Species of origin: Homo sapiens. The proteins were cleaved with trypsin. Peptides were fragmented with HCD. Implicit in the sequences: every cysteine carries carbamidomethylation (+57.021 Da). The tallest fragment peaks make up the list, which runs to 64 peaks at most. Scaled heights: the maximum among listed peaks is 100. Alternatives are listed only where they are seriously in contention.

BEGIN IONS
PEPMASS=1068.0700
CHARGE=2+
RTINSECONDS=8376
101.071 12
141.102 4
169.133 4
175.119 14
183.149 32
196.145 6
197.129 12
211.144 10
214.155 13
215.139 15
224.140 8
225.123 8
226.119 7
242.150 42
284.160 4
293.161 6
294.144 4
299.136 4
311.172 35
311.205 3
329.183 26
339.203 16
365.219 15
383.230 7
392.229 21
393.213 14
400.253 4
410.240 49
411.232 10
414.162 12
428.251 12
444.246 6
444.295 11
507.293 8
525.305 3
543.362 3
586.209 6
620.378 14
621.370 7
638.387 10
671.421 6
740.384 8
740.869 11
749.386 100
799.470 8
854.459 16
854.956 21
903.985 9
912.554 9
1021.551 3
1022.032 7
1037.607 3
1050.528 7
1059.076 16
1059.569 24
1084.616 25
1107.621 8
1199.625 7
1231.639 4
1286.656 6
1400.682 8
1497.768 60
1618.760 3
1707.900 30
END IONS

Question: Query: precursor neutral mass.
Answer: A neutral mass of 2134.125 Da follows from (m/z − 1.00728) × 2.

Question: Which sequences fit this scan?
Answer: {"QLSVPIPGGSN(+0.98)GDIQQVGVIR": "near certain, 99%"}

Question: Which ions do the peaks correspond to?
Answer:
101.071,a1
169.133,VP-CO internal
175.119,y1
183.149,PI-CO internal
197.129,VP internal
211.144,PI internal
214.155,a2
224.140,b2-H2O
225.123,b2-NH3
242.150,b2
284.160,SVP internal
299.136,PGGS internal
311.172,b3-H2O
329.183,b3
365.219,PIPG internal
400.253,a4
410.240,b4-H2O
414.162,PGGSN(+0.98) internal
428.251,b4
444.295,y4
507.293,b5-H2O
525.305,b5
543.362,y5
620.378,b6-H2O
621.370,b6-NH3
638.387,b6
671.421,y6
740.384,y15-H2O 2+
740.869,y15-NH3 2+
749.386,y15 2+
799.470,y7
854.459,y17 2+
854.956,y17 2+ isotope
903.985,y18 2+
912.554,y8
1059.076,precursor-H2O 2+
1059.569,precursor-NH3 2+
1084.616,y10
1199.625,y11
1286.656,y12
1497.768,y15
1707.900,y17